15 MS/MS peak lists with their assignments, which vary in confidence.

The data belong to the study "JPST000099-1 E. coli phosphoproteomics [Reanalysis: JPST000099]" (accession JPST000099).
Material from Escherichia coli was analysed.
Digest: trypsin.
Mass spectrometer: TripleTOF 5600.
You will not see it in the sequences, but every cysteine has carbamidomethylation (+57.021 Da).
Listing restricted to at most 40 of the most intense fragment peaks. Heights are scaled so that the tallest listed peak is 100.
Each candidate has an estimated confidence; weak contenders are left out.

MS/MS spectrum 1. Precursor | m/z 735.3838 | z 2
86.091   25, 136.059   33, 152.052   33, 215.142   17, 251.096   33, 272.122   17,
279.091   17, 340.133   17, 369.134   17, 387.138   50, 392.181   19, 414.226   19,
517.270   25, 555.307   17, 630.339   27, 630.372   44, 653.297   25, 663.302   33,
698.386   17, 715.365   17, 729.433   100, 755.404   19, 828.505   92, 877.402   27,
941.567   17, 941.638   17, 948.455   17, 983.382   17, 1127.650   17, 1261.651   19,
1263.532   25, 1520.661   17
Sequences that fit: unassigned

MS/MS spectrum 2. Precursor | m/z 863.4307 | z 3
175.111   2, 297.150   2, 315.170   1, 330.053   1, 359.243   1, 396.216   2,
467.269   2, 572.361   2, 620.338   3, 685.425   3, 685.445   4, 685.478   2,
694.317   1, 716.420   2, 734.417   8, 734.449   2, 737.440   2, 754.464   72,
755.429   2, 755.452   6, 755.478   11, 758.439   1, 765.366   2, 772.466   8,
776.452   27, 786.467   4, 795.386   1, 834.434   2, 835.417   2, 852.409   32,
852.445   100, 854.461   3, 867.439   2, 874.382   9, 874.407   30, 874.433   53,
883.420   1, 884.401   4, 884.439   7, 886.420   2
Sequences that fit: unknown

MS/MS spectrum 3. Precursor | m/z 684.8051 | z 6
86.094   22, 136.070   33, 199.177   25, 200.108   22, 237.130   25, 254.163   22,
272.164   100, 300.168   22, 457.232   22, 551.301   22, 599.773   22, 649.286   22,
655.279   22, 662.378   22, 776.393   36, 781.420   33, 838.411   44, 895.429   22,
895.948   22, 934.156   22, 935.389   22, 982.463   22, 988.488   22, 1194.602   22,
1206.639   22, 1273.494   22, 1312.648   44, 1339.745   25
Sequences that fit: unassigned

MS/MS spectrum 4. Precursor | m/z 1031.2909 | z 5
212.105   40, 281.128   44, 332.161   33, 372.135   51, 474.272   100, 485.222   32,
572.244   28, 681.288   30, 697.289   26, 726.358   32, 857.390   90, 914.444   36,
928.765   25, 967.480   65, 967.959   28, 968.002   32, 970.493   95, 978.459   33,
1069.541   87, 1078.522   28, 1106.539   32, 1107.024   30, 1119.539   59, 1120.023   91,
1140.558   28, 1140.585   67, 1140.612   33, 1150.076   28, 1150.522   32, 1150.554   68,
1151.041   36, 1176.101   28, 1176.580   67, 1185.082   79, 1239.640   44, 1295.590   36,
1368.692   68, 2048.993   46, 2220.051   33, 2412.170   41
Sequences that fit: not identified

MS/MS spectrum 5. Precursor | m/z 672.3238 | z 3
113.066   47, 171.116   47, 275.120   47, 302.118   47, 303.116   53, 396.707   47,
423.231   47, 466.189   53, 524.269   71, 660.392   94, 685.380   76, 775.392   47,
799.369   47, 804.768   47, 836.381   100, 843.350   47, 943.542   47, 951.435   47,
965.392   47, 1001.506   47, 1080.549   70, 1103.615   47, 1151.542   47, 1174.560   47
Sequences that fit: none found

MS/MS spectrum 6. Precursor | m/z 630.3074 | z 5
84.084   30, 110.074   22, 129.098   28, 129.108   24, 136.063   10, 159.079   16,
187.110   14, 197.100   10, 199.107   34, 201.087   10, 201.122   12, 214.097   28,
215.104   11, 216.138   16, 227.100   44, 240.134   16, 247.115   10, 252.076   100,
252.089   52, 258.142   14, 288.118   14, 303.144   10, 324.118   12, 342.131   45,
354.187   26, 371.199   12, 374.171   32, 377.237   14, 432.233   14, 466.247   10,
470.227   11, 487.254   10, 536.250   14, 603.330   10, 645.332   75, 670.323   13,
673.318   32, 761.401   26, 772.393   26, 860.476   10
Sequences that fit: no confident match

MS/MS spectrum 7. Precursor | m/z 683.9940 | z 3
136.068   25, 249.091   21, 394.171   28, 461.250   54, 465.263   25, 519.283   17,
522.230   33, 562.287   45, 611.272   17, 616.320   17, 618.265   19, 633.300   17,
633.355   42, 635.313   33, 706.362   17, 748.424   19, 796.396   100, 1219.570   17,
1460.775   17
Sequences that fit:
* AANHQIIGSSQM[Oxidation]YATAQSR (confidence 0.60)
Ion assignments:
136.068   25 none, 249.091   21 none, 394.171   28 none, 461.250   54 y4, 465.263   25 none, 519.283   17 none,
522.230   33 none, 562.287   45 y5, 611.272   17 none, 616.320   17 none, 618.265   19 none, 633.300   17 none,
633.355   42 none, 635.313   33 none, 706.362   17 none, 748.424   19 b7, 796.396   100 y7, 1219.570   17 none,
1460.775   17 none

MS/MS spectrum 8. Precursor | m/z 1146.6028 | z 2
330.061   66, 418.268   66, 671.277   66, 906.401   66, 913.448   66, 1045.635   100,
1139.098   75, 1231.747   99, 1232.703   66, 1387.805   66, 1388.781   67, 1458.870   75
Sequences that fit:
* DVMGSWSAAGVADQSVTVLTGIK (confidence 0.60)
Ion assignments:
330.061   66 none, 418.268   66 y4, 671.277   66 none, 906.401   66 none, 913.448   66 none, 1045.635   100 y10,
1139.098   75 none, 1231.747   99 none, 1232.703   66 none, 1387.805   66 y14, 1388.781   67 none, 1458.870   75 none

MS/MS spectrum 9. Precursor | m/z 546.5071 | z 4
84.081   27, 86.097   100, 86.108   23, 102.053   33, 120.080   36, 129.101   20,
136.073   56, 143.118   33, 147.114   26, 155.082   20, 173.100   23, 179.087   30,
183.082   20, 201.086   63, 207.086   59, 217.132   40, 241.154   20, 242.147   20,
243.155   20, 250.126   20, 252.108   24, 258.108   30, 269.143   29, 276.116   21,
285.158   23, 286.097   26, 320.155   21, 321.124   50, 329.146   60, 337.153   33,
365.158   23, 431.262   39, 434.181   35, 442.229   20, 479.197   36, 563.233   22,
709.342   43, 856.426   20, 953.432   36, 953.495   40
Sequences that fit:
* AEAGIVIS[Phospho]ASHNPFYDNGIK (confidence 0.55)
* AEAGIVISAS[Phospho]HNPFYDNGIK (confidence 0.30)
Positional isomers that this scan does not fully resolve.
Ion assignments for the leading candidate:
84.081   27 imm. K-NH3, 86.097   100 imm. L/I, 86.108   23 none, 102.053   33 none, 120.080   36 imm. F, 129.101   20 y1-H2O,
136.073   56 none, 143.118   33 none, 147.114   26 y1, 155.082   20 none, 173.100   23 none, 179.087   30 none,
183.082   20 none, 201.086   63 b2, 207.086   59 none, 217.132   40 none, 241.154   20 none, 242.147   20 none,
243.155   20 none, 250.126   20 none, 252.108   24 none, 258.108   30 int EAG, 269.143   29 none, 276.116   21 none,
285.158   23 int NGI, 286.097   26 none, 320.155   21 none, 321.124   50 none, 329.146   60 b4, 337.153   33 none,
365.158   23 none, 431.262   39 y4, 434.181   35 none, 442.229   20 b5, 479.197   36 none, 563.233   22 none,
709.342   43 y6, 856.426   20 y7, 953.432   36 none, 953.495   40 none

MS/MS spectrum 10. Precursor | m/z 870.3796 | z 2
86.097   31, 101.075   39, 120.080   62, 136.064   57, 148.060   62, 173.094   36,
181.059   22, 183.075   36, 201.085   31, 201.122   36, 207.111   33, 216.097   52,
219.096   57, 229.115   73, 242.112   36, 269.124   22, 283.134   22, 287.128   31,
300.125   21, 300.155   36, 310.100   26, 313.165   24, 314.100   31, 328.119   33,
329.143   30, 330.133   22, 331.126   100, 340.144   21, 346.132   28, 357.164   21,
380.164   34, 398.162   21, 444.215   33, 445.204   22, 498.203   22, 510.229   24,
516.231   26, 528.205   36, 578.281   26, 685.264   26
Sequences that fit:
* SQDLASQAEESFVEAE (confidence 0.90)
Mods: none | Calculated mass: 1738.7534 Da | Share of listed intensity explained: 39% | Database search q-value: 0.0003
Ion assignments:
86.097   31 imm. L/I, 101.075   39 none, 120.080   62 imm. F, 136.064   57 none, 148.060   62 y1, 173.094   36 none,
181.059   22 none, 183.075   36 none, 201.085   31 y2-H2O, 201.122   36 none, 207.111   33 none, 216.097   52 b2,
219.096   57 y2, 229.115   73 none, 242.112   36 none, 269.124   22 none, 283.134   22 none, 287.128   31 none,
300.125   21 none, 300.155   36 int DLA, 310.100   26 none, 313.165   24 none, 314.100   31 b3-NH3, 328.119   33 none,
329.143   30 int QAE, 330.133   22 y3-H2O, 331.126   100 b3, 340.144   21 none, 346.132   28 none, 357.164   21 none,
380.164   34 none, 398.162   21 none, 444.215   33 b4, 445.204   22 none, 498.203   22 none, 510.229   24 none,
516.231   26 none, 528.205   36 none, 578.281   26 none, 685.264   26 none

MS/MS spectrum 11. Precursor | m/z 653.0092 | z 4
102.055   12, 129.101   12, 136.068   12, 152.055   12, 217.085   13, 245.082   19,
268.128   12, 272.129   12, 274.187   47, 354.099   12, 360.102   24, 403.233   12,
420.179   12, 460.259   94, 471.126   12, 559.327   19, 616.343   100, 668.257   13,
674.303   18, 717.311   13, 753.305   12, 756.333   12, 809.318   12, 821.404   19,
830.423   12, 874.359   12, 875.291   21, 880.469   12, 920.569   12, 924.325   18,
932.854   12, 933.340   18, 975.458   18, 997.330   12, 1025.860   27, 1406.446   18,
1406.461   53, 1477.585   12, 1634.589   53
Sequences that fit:
* SKRDDDS[Phospho]YDEDVEDDEGVGEVR (confidence 0.50)
* SKRDDDSY[Phospho]DEDVEDDEGVGEVR (confidence 0.30)
* S[Phospho]KRDDDSYDEDVEDDEGVGEVR (confidence 0.10)
Positional isomers that this scan does not fully resolve.
Ion assignments for the leading candidate:
102.055   12 imm. E, 129.101   12 none, 136.068   12 none, 152.055   12 none, 217.085   13 none, 245.082   19 none,
268.128   12 none, 272.129   12 none, 274.187   47 y2, 354.099   12 none, 360.102   24 int DED, 403.233   12 y3,
420.179   12 none, 460.259   94 y4, 471.126   12 none, 559.327   19 y5, 616.343   100 y6, 668.257   13 none,
674.303   18 none, 717.311   13 b6, 753.305   12 none, 756.333   12 none, 809.318   12 none, 821.404   19 none,
830.423   12 none, 874.359   12 none, 875.291   21 none, 880.469   12 none, 920.569   12 none, 924.325   18 b15-NH3²⁺,
932.854   12 none, 933.340   18 none, 975.458   18 none, 997.330   12 b16²⁺, 1025.860   27 b17²⁺, 1406.446   18 none,
1406.461   53 b11, 1477.585   12 none, 1634.589   53 b13

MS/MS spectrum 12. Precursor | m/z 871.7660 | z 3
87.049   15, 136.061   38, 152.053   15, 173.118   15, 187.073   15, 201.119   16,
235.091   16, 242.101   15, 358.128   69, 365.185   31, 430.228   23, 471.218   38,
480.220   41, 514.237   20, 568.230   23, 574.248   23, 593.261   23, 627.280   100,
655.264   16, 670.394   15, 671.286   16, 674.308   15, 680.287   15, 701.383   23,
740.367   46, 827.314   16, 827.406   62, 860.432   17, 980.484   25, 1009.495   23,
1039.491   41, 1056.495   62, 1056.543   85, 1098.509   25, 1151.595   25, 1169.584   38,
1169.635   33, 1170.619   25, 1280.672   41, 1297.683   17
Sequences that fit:
* DANGINSNATSASLQLTQSIFDMSK (confidence 0.90)
Mods: none | Calculated mass: 2612.2388 Da | Share of listed intensity explained: 46% | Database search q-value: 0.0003
Ion assignments:
87.049   15 none, 136.061   38 none, 152.053   15 none, 173.118   15 none, 187.073   15 b2, 201.119   16 none,
235.091   16 none, 242.101   15 none, 358.128   69 none, 365.185   31 y3, 430.228   23 int LTQS, 471.218   38 b5,
480.220   41 y4, 514.237   20 none, 568.230   23 b6-NH3, 574.248   23 none, 593.261   23 none, 627.280   100 y5,
655.264   16 b7-NH3, 670.394   15 none, 671.286   16 none, 674.308   15 none, 680.287   15 none, 701.383   23 none,
740.367   46 y6, 827.314   16 none, 827.406   62 y7, 860.432   17 none, 980.484   25 none, 1009.495   23 none,
1039.491   41 y9-NH3, 1056.495   62 y9, 1056.543   85 none, 1098.509   25 none, 1151.595   25 y10-H2O, 1169.584   38 y10,
1169.635   33 none, 1170.619   25 none, 1280.672   41 none, 1297.683   17 none

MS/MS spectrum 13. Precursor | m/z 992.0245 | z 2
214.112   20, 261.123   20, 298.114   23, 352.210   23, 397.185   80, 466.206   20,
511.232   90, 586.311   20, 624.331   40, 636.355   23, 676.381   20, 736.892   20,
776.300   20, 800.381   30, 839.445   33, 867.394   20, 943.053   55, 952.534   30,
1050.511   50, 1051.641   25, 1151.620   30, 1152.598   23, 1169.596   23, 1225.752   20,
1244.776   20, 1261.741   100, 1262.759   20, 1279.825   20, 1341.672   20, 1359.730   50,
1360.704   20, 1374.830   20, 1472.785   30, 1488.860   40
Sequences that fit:
* [Gln->pyro-Glu]-QWVNLPLVLHGASGLS[Phospho]TK (confidence 0.35)
* [Gln->pyro-Glu]-QWVNLPLVLHGASGLST[Phospho]K (confidence 0.35)
* [Gln->pyro-Glu]-QWVNLPLVLHGAS[Phospho]GLSTK (confidence 0.20)
Positional isomers that this scan does not fully resolve.
Ion assignments for the leading candidate:
214.112   20 none, 261.123   20 none, 298.114   23 b2, 352.210   23 none, 397.185   80 b3, 466.206   20 none,
511.232   90 b4, 586.311   20 none, 624.331   40 none, 636.355   23 none, 676.381   20 none, 736.892   20 y14²⁺,
776.300   20 none, 800.381   30 none, 839.445   33 y9-H3PO4, 867.394   20 none, 943.053   55 none, 952.534   30 y10-H3PO4,
1050.511   50 y10, 1051.641   25 none, 1151.620   30 none, 1152.598   23 none, 1169.596   23 none, 1225.752   20 none,
1244.776   20 none, 1261.741   100 y13-H3PO4, 1262.759   20 none, 1279.825   20 none, 1341.672   20 y13-H2O, 1359.730   50 y13,
1360.704   20 none, 1374.830   20 y14-H3PO4, 1472.785   30 y14, 1488.860   40 y15-H3PO4

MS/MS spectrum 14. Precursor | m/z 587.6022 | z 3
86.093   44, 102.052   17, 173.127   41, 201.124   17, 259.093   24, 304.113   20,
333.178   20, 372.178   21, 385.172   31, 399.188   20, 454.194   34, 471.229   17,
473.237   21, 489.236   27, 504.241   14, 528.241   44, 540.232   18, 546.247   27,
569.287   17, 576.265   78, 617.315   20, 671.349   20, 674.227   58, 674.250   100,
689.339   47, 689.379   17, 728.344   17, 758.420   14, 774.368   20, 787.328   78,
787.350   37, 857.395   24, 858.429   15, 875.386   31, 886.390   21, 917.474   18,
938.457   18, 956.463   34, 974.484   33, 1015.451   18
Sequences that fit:
* SLSDTLEEVLSSS[Phospho]GEK (confidence 0.50)
* SLSDTLEEVLSS[Phospho]SGEK (confidence 0.45)
Positional isomers that this scan does not fully resolve.
Ion assignments for the leading candidate:
86.093   44 imm. L/I, 102.052   17 none, 173.127   41 a2, 201.124   17 b2, 259.093   24 int EE, 304.113   20 int SDT,
333.178   20 y3, 372.178   21 int LEE, 385.172   31 b4-H2O, 399.188   20 none, 454.194   34 none, 471.229   17 none,
473.237   21 none, 489.236   27 y5-H3PO4, 504.241   14 none, 528.241   44 none, 540.232   18 none, 546.247   27 none,
569.287   17 none, 576.265   78 y6-H3PO4, 617.315   20 b6, 671.349   20 none, 674.227   58 none, 674.250   100 y6,
689.339   47 y7-H3PO4, 689.379   17 none, 728.344   17 b7-H2O, 758.420   14 none, 774.368   20 none, 787.328   78 y7,
787.350   37 none, 857.395   24 b8-H2O, 858.429   15 none, 875.386   31 b8, 886.390   21 y8, 917.474   18 y9-H3PO4,
938.457   18 none, 956.463   34 b9-H2O, 974.484   33 b9, 1015.451   18 y9

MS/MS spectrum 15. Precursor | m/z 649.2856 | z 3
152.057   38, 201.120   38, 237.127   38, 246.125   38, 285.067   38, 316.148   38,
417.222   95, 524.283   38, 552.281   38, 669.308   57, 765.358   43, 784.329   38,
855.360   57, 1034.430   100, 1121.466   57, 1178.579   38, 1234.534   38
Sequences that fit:
* HVDTVCISSYDHDNQR (confidence 0.99)
Mods: only the fixed ones | Calculated mass: 1944.8384 Da | Share of listed intensity explained: 63% | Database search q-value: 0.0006
Ion assignments:
152.057   38 none, 201.120   38 none, 237.127   38 none, 246.125   38 none, 285.067   38 none, 316.148   38 none,
417.222   95 y3, 524.283   38 a5, 552.281   38 b5, 669.308   57 y5, 765.358   43 none, 784.329   38 y6,
855.360   57 y14²⁺, 1034.430   100 y8, 1121.466   57 y9, 1178.579   38 none, 1234.534   38 y10